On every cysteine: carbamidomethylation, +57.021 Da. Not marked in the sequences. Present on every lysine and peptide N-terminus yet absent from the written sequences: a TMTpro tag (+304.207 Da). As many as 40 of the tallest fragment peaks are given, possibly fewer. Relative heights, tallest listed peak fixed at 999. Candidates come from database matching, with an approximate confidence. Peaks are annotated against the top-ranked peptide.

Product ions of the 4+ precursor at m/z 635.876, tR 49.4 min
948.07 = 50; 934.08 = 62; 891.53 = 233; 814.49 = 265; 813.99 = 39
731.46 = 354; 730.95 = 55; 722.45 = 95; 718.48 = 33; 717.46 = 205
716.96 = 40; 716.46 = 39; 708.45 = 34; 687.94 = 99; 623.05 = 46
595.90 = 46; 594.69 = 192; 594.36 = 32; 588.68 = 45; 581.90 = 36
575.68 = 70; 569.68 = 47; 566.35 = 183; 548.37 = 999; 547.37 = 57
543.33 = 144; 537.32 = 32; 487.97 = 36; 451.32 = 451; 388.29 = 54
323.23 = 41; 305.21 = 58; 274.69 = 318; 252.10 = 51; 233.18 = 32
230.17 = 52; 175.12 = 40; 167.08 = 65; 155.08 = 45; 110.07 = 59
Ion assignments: 451.32: y1, 548.37: y2, 274.69: y2^2+, 718.48: y4, 595.90: b5^2+, 687.94: b7^2+, 731.46: b8^2+, 487.97: b8^3+, 722.45: b8-H2O^2+, 814.49: b10-H3PO4^2+, 891.53: b12-H3PO4^2+, 948.07: b13-H3PO4^2+, 155.08: int PG, 305.21: intact tag
Likeliest peptide: KRPSLPSSPS[+79.9663]PGLPK
Estimated probability: 70%
Also possible: KRPSLPSS[+79.9663]PSPGLPK (30%)
Protein match: Transforming growth factor beta-1-induced transcript 1 protein (TGFB1I1, O43294)
Residues: 134-148

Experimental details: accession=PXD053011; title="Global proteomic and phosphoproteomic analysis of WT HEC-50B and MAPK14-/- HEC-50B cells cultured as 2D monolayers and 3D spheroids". The sample comes from Homo sapiens. Conditions of this sample: strain: HEC-50B; material: cells; time: 12 days culture; extract: phosphopeptides (Fe-NTA enrichment); mixed conditions: wild type and MAPK14 knockout, 2D monolayer and 3D spheroid; fraction: 3. Protease for the digest: trypsin. The spectra come from Orbitrap Exploris 480, and fragmentation was by HCD.